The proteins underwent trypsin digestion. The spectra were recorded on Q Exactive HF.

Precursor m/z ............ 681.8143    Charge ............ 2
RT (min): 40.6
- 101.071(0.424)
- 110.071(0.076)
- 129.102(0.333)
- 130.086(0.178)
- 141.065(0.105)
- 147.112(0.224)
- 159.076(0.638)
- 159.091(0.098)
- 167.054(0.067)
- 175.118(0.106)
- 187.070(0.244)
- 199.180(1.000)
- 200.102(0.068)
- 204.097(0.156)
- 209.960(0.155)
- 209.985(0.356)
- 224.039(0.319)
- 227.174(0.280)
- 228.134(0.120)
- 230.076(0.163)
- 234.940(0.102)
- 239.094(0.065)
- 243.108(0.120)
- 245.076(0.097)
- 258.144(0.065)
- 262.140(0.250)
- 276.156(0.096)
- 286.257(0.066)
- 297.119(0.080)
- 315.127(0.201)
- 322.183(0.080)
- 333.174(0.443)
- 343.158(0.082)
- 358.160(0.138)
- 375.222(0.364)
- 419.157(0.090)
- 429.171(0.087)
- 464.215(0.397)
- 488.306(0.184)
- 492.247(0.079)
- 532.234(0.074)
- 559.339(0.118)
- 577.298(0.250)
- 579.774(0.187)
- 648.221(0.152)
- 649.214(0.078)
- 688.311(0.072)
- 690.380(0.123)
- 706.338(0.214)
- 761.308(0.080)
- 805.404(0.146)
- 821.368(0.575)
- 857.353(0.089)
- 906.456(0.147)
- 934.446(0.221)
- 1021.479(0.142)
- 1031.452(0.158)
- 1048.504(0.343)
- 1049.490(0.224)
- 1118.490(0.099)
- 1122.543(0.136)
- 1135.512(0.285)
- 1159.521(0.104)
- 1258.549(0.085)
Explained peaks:
101.071  imm(Q)
129.102  y1-H2O
130.086  y1-NH3
147.112  y1
159.076  a2
187.070  b2
258.144  y2-H2O
276.156  y2
297.119  b3-H2O
315.127  b3
333.174  y3
343.158  int(NLD)
358.160  int(LDE)
429.171  b4
464.215  y4
577.298  y5
579.774  y10-H2O++
706.338  y6
821.368  y7
934.446  y8
1031.452  y9-NH3
1048.504  y9
1159.521  y10-NH3
Suggested sequence: DAQNLDELMGEK
Posterior probability: 99%
Other candidates: n/a
PTMs: none
Elemental formula: C55H91N15O23S
Calculated monoisotopic mass: 1361.6133 Da
Precursor error: +0.6 ppm
Backbone bonds with an ion: 10 of 11
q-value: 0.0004
Order not shown by the fragments: D1-A2
Likely co-fragmented peptide: LLNDTDMAIIDK, charge 2, m/z 681.35; its peaks: b2 227.174, y2 262.140, y3 375.222, y4 488.306, y5 559.339, y6 690.380, y7 805.404, y8 906.456, y9 1021.479